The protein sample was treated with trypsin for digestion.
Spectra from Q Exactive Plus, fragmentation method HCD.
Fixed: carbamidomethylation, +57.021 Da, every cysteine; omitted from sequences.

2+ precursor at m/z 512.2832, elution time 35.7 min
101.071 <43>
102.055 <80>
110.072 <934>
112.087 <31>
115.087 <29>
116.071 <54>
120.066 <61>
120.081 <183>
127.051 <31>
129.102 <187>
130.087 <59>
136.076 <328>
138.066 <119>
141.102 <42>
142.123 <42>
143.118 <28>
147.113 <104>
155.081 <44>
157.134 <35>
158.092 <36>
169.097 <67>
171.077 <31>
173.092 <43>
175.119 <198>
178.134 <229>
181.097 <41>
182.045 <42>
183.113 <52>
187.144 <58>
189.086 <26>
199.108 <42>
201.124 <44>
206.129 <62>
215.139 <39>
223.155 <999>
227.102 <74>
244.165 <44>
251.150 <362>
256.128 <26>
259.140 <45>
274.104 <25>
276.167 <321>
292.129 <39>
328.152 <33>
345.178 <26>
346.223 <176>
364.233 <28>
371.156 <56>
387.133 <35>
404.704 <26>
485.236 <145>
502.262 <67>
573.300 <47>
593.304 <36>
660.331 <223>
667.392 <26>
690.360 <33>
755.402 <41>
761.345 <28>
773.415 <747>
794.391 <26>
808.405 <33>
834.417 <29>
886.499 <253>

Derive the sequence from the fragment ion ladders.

The precursor sits at m/z 512.2832 with charge 2+, so the neutral mass is 1022.552 Da.

Stepping through the y ions from the C-terminus, beginning from water plus a proton (19.018):
y1 175.119: +156.101 = R
y2 276.167: +101.048 = T
y4 502.262: +226.095 = perhaps E + P (order unknown)
y5 573.300: +71.038 = A
y6 660.331: +87.031 = S
y7 773.415: +113.084 = L/I
y8 886.499: +113.084 = L/I
What remains between the final y ion and the whole peptide (MH+)? 137.06 = H

From the N-terminus, the b series, with one proton (1.007) as its origin:
b2 251.150: +250.143 = perhaps H + L/I (order unknown)
b3 364.233: +113.083 = L/I

Partial sequence: HLLSA<226.095>TR. L = Leu or Ile.

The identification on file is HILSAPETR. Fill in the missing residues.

- PE: calculated 226.095, observed 226.095
Whole peptide: calculated 1022.551 Da, measured 1022.552.

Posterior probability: 99%
Assigned peaks:
y(1) +R	175.119
y(2) +T	276.167
y(4) +PE	502.262
y(5) +A	573.300
y(6) +S	660.331
y(7) +L	773.415
y(8) +I	886.499
b(2) +HI	251.150
b(3) +L	364.233
y(1)-NH3	158.092
y(2)-NH3	259.140
y(4)-NH3	485.236
y(7)-H2O	755.402
b(3)-H2O	346.223
a(2)	223.155
internal AP-CO	141.102
internal AP	169.097
internal LS-H2O	183.113
internal PE-CO	199.108
internal LS	201.124
internal PE	227.102
internal SAP	256.128
internal PET	328.152
immonium E	102.055
immonium H	110.072
immonium R-NH3	112.087